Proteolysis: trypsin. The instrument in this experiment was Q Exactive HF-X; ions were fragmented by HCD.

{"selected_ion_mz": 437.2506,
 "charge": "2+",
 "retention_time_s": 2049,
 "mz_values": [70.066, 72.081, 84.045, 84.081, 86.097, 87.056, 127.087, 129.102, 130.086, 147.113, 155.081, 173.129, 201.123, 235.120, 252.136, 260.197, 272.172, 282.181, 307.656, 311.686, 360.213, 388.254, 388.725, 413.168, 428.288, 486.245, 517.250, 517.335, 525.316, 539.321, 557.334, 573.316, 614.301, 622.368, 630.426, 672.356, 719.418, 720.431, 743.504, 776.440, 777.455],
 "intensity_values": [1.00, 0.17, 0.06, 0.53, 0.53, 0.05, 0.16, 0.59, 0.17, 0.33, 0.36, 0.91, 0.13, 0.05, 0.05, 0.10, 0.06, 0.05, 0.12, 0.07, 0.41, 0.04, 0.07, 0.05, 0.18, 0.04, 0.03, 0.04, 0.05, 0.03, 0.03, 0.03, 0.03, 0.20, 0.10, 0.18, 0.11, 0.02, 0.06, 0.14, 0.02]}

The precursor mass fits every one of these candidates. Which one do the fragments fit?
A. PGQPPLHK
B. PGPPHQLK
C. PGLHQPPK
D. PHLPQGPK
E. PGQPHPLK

(B)

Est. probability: 0.99
Assigned peaks:
70.066	immonium P
84.045	immonium Q-17
84.081	immonium K-17
86.097	immonium L/I
127.087	a2
129.102	y1-18
130.086	y1-17
147.113	y1
155.081	b2
235.120	PH internal
252.136	b3
260.197	y2
307.656	b6^2+
311.686	y5^2+
360.213	y6^2+
388.254	y3
388.725	y7^2+
486.245	b5
525.316	y4
573.316	PPHQL internal
614.301	b6
622.368	y5
719.418	y6
776.440	y7